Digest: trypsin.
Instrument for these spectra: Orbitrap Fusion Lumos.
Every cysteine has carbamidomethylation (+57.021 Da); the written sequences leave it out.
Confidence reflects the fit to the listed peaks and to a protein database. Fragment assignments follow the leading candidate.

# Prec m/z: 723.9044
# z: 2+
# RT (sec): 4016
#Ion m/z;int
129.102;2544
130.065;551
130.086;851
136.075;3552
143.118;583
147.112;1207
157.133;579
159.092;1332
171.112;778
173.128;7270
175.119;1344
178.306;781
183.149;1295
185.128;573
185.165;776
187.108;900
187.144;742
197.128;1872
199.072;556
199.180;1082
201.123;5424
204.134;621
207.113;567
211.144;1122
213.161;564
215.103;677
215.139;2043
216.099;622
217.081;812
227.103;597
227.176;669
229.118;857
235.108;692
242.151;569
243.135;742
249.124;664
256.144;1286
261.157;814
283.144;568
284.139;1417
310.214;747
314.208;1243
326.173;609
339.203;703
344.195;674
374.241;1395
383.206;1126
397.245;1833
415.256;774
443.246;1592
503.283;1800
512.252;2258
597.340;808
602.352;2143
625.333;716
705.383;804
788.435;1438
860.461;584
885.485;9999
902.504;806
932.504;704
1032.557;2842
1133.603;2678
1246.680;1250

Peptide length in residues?
A total of 13 residues.

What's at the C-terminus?
Lysine, written K.

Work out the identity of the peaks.
y1 147.112, y2 204.134, y3 261.157, y4 374.241, y5 503.283, y6 602.352, y7 788.435, y8 885.485, y8²⁺ 443.246, y9 1032.557, y10 1133.603, y11 1246.680, b2 201.123, b3 314.208, b4 415.256, y1-H2O 129.102, y1-NH3 130.086, y2-NH3 187.108, b4-H2O 397.245, a2 173.128, LG-CO internal 143.118, LG internal 171.112, LT-CO internal 187.144, LT-H2O internal 197.128, IL-CO internal 199.180, LT internal 215.139, IL internal 227.176, VE internal 229.118, EL internal 243.135, TF internal 249.124, PW-CO internal 256.144, PW internal 284.139, PWV internal 383.206, PWVE internal 512.252, PWVEL internal 625.333, imm(W) 159.092

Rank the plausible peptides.
SILTFPWVELGGK (99%)

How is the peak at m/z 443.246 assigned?
m/z 443.246: y8²⁺, the last 8 residues (PWVELGGK), charge 2+.

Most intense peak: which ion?
What appears at m/z 885.485 is y8, namely the last 8 residues (PWVELGGK), charge 1+.